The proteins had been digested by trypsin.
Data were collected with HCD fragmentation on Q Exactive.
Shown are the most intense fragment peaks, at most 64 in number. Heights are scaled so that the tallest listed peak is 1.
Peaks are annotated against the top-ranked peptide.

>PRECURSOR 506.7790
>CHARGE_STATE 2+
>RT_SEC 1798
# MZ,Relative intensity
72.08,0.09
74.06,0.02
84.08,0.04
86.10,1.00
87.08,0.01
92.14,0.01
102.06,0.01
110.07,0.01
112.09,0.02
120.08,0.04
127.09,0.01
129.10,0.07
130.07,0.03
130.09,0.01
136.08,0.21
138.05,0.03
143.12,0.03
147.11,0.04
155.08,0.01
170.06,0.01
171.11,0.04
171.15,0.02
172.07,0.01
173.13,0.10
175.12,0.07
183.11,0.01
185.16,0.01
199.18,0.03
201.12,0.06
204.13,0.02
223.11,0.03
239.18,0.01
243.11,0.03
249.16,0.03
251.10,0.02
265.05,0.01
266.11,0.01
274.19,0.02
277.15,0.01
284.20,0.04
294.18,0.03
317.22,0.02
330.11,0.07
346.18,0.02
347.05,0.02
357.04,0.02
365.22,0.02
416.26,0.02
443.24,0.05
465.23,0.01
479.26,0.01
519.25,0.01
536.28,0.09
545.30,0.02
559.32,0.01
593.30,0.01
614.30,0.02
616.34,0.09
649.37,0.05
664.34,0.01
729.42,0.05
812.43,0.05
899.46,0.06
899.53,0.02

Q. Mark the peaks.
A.
immonium L/I: 86.10
immonium Y: 136.08
a2: 173.13
y5: 536.28
y1-18: 129.10
y8: 899.46
b2: 201.12
y7: 812.43
y6: 649.37
immonium F: 120.08
int IG: 171.11
immonium K-17: 84.08
y1: 147.11
int GNA: 243.11
y2: 294.18
int IG-28: 143.12
int SY-28: 223.11
b3-18: 346.18
y3: 365.22
int SY: 251.10
int GN: 172.07
y1-17: 130.09
y5-17: 519.25
y2-17: 277.15
y4: 479.26
b2-18: 183.11

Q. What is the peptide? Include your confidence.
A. ISYIGNAFK
Match confidence: 0.99

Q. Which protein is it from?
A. ATP phosphoribosyltransferase regulatory subunit (hisZ, A3DJE9, Acetivibrio thermocellus), residues 103 to 111.

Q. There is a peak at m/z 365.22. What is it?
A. mz=365.22; ion=y3; description=the last 3 residues (AFK), charge 1+

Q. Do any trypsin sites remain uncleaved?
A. No missed sites.